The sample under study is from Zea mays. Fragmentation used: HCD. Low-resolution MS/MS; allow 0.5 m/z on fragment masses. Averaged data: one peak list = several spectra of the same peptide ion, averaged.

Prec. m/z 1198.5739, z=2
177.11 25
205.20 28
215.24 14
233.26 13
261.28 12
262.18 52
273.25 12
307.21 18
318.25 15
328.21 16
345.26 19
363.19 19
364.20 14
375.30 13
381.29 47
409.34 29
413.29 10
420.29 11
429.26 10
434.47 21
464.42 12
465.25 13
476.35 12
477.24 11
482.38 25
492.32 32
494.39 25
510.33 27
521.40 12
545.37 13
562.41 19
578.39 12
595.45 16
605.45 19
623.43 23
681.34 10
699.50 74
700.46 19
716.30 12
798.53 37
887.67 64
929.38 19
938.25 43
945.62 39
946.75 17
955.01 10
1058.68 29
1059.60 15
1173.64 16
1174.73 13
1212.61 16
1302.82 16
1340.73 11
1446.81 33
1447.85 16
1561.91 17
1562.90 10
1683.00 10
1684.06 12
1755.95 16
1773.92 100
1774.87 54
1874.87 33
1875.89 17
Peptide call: GFGFITPDDGSEDLFVHQSSIK (0.99)
Formula: C108H158N26O36
Share of listed intensity explained: 69%
Interpreted peaks: 177.11 a2, 205.20 b2, 262.18 b3, 381.29 a4, 409.34 b4, 434.47 y4, 494.39 a5, 545.37 y5-NH3, 562.41 y5, 595.45 a6, 605.45 b6-H2O, 623.43 b6, 699.50 y6, 700.46 y6 iso1, 798.53 y7, 887.67 y16++, 938.25 y17++, 945.62 y8, 946.75 y8 iso1, 1058.68 y9, 1059.60 y9 iso1, 1173.64 y10, 1174.73 y10 iso1, 1302.82 y11, 1446.81 y13, 1447.85 y13 iso1, 1561.91 y14, 1562.90 y14 iso1, 1755.95 y16-H2O, 1773.92 y16, 1774.87 y16 iso1, 1874.87 y17, 1875.89 y17 iso1